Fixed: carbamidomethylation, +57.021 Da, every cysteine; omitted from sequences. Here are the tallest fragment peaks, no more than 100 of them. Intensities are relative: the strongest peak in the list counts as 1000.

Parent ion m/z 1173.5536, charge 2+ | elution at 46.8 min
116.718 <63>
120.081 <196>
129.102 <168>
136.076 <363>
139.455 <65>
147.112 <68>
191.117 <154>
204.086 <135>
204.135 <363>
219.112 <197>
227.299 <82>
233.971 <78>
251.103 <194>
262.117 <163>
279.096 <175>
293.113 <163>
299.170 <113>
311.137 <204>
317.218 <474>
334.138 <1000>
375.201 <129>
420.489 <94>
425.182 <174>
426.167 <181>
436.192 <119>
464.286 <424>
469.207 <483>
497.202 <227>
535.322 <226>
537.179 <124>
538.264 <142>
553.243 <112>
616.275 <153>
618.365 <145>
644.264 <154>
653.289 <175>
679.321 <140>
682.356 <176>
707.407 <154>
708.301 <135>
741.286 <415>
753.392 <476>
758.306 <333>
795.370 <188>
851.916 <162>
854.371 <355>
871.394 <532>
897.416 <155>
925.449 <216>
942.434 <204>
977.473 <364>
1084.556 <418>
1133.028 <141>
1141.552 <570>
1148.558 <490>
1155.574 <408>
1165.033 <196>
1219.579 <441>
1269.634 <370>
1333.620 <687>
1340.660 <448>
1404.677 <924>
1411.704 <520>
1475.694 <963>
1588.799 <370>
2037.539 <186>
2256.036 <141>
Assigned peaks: {"y1": 147.112, "y2": 204.135, "y3": 317.218, "y4": 464.286, "y5": 535.322, "y6": 682.356, "y7": 753.392, "y9": 977.473, "y11": 1148.558, "y12": 1219.579, "y13": 1333.620, "y14": 1404.677, "y15": 1475.694, "y16": 1588.799, "y17 2+": 851.916, "y18 2+": 925.449, "b2": 219.112, "b3": 334.138, "b4": 497.202, "b5": 644.264, "b6": 758.306, "b7": 871.394, "b8": 942.434, "y1-H2O": 129.102, "y13-CH4SO": 1269.634, "y14-CH4SO": 1340.660, "y15-CH4SO": 1411.704, "b6-NH3": 741.286, "b7-NH3": 854.371, "a2": 191.117, "a4": 469.207, "a5": 616.275, "p-CH4SO 2+": 1141.552, "p-NH3 2+": 1165.033, "internal-DY-CO": 251.103, "internal-FN": 262.117, "internal-DY": 279.096, "internal-NLA": 299.170, "internal-YF": 311.137, "internal-FNL": 375.201, "internal-YFN": 425.182, "internal-FDY": 426.167, "internal-YFNL": 538.264, "immonium F": 120.081, "immonium Y": 136.076}
Likeliest peptide: AFDYFNLAANAGNSHAM[Oxidation]AFLGK (0.99)
Modifications: oxidation on M17
Theoretical neutral mass: 2345.0899 Da
Precursor error: +1.2 ppm
Matched intensity: 82%
Cleavages seen: 18 of 21
Source protein: Protein sel-1 homolog 1 (SEL1L, Q9UBV2)
Residues: 397-418
Species: Homo sapiens
Order not fixed by the main ion series: A1-F2, G12-N13, S14-H15

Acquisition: In terms of species, the sample is from Homo sapiens. The protease here was trypsin. Fragmentation = HCD.